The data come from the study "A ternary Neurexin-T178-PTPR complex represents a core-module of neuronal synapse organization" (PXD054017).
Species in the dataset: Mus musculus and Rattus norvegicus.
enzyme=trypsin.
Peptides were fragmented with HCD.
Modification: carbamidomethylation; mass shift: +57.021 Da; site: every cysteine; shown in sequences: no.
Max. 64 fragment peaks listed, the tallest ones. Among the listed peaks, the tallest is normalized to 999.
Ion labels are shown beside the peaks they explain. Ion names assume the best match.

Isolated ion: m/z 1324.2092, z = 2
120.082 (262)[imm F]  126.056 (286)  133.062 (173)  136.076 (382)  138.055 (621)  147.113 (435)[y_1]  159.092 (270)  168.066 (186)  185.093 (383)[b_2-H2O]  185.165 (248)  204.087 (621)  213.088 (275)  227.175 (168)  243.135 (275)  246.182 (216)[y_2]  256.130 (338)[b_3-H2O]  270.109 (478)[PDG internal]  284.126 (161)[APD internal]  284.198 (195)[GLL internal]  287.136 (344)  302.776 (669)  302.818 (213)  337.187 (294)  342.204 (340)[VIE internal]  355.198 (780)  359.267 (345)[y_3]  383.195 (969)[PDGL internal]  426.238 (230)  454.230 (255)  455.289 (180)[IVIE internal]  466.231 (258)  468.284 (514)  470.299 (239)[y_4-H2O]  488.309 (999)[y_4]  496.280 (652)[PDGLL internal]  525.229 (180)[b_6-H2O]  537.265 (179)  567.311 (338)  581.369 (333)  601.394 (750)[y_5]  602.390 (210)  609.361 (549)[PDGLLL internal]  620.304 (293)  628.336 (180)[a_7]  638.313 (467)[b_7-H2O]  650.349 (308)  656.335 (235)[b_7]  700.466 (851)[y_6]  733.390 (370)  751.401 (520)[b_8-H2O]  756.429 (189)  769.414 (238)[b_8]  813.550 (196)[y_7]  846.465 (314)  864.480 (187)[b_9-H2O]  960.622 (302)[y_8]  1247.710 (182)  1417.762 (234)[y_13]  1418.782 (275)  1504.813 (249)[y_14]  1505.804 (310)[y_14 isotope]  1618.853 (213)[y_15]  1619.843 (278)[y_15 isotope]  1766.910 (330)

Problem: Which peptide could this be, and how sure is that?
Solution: TTAPDGLLLFNSGNGNDFIVIELVK
Probability: 99%